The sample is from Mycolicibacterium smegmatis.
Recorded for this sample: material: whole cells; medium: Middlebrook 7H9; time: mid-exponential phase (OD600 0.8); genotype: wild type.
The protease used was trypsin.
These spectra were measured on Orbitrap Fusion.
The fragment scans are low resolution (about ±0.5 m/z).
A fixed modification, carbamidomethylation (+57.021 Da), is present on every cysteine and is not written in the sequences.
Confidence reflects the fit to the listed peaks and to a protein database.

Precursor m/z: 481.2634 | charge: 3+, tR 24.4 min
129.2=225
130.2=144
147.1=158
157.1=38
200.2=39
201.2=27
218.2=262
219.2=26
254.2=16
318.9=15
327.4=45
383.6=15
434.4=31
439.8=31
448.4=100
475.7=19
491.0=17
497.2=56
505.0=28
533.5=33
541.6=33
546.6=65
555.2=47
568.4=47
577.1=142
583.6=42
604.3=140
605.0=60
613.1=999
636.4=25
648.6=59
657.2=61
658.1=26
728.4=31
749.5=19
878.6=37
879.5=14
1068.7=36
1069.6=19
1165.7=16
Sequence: RPQDRIELTDAK [confident, 99%]
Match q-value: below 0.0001
From protein: Aconitate hydratase A (acnA, A0QX20)
Protein's organism: Mycolicibacterium smegmatis
Measured neutral mass: 1440.768 Da
Order taken from the database: R1-P2, Q3-D4, I6-E7
Peaks accounted for: a1+ or y1-H2O+ = 129.2 | y1+ = 147.1 | y2-H2O+ = 200.2 | y2+ = 218.2 | b2+ = 254.2 | b5++ = 327.4 | y4+ = 434.4 | b7++ = 448.4 | b4+ = 497.2 | b8++ = 505.0 | b9++ = 555.2 | b10-NH3++ or b10-H2O++ = 604.3 | b10++ = 613.1 | b5-NH3+ = 636.4 | b11++ = 648.6